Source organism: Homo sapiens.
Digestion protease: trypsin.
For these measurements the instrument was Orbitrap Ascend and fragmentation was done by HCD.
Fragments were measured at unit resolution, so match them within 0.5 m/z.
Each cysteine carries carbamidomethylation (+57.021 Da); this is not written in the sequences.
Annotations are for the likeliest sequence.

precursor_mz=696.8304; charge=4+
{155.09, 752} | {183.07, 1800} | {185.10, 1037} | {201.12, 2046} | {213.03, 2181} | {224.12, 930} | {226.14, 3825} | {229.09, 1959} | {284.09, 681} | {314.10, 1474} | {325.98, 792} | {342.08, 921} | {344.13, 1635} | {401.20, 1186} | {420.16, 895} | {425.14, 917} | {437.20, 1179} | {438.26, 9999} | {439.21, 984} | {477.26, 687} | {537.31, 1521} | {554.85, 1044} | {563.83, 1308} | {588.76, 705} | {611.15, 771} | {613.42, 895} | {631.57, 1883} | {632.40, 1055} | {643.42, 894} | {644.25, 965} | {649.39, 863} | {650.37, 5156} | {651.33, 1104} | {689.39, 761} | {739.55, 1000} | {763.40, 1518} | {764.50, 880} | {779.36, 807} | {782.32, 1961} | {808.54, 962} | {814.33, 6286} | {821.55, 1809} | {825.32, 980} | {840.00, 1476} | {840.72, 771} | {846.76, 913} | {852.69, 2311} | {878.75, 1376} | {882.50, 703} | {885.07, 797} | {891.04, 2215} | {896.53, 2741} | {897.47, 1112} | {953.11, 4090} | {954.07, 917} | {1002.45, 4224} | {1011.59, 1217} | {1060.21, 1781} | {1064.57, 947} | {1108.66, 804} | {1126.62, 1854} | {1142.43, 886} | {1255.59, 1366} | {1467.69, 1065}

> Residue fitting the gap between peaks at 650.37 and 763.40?
The difference is 113.03, which corresponds to leucine or isoleucine (L/I), residue mass 113.08.

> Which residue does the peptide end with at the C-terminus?
Lysine (K)

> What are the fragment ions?
y1 +K(+8.01)	155.09
y2 +A	226.14
y4 +PD	438.26
y6 +PD	650.37
y7 +I	763.40
y10 +PEH	1126.62
y10^2	563.83
y12^2 +DK(+8.01)	689.39
y14^2 +DW	840.00
y16^2 +PE	953.11
y18^2 +SK(+8.01)	1064.57
y21^3 +PTD	814.33
b2 +ID	229.09
b3 +D	344.13
b11^2	611.15
b15^2	878.75
y4-18	420.16
y8-18	882.50
b17-18^2	1002.45
a2	201.12
y13^2 or y20^3	782.32
b17^2 or y9-18	1011.59
y4+i	439.21
y6+i	651.33
y7+i	764.50

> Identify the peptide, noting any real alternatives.
1. IDDPTDSK(+8.01)PEDWDK(+8.01)PEHIPDPDAK(+8.01), confident, 99%

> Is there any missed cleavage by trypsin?
No missed sites.

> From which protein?
Calreticulin (CALR, P27797), residues 225 to 248.

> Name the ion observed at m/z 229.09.
Ion b2 is the peak at m/z 229.09: the first 2 residues (ID), charge 1+.